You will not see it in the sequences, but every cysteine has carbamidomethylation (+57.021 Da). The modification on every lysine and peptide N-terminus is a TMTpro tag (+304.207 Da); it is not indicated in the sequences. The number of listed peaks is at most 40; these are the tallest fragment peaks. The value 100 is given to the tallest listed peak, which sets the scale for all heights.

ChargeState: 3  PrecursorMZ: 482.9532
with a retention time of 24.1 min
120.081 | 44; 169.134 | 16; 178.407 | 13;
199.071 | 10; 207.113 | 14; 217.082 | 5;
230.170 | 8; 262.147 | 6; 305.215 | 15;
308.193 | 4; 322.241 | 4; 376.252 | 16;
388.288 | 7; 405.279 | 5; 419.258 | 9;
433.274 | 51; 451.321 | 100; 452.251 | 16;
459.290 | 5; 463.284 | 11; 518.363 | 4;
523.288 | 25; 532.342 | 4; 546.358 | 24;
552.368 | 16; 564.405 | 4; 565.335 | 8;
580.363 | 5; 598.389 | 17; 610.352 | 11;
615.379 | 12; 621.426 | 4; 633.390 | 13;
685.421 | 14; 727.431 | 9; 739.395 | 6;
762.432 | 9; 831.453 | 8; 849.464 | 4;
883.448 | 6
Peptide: QLSESFK, 99%
Chemical formula: C53[13C]14H109N11[15N]4O19 | Calculated monoisotopic mass: 1445.8375 Da | Intensity explained: 60% | Bonds covered: 6 of 6 | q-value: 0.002 | Taxon: Homo sapiens | Observed mass: 1445.838 Da | Order taken from the database: none
Annotation: 120.081: imm(F), 199.071: int. SE-H2O, 217.082: int. SE, 305.215: intact tag, 405.279: a1, 433.274: b1, 451.321: y1, 518.363: a2, 546.358: b2, 598.389: y2, 615.379: b3-H2O, 633.390: b3, 685.421: y3, 762.432: b4, 831.453: b5-H2O, 849.464: b5

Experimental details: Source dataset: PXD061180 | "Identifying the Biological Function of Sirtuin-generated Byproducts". Sample species: Homo sapiens. Enzymatic digestion was performed using trypsin. Acquired on Orbitrap Fusion Lumos with HCD.